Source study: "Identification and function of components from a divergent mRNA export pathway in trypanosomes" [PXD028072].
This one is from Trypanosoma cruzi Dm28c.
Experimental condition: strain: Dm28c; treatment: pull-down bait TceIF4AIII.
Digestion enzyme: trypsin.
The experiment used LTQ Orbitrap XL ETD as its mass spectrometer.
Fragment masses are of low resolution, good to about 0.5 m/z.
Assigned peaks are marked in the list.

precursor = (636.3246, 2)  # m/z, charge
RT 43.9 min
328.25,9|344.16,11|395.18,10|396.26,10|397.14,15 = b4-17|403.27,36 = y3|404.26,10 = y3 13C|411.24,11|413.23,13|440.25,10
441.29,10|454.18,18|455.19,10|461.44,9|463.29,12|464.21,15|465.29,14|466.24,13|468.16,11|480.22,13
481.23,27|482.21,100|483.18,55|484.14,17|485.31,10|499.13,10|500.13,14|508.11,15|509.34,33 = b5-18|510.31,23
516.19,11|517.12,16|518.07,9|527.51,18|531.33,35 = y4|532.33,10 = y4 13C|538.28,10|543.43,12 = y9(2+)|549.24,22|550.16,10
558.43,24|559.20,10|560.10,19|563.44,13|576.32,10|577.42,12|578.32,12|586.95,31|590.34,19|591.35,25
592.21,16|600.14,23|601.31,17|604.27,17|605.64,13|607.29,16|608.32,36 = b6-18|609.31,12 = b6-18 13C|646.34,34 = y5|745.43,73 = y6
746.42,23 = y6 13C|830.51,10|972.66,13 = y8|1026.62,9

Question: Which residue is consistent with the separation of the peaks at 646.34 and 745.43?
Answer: They sit 99.09 apart, and that matches valine (V) (residue mass 99.07).

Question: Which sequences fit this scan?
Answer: EGINIVDQPMR [0.99]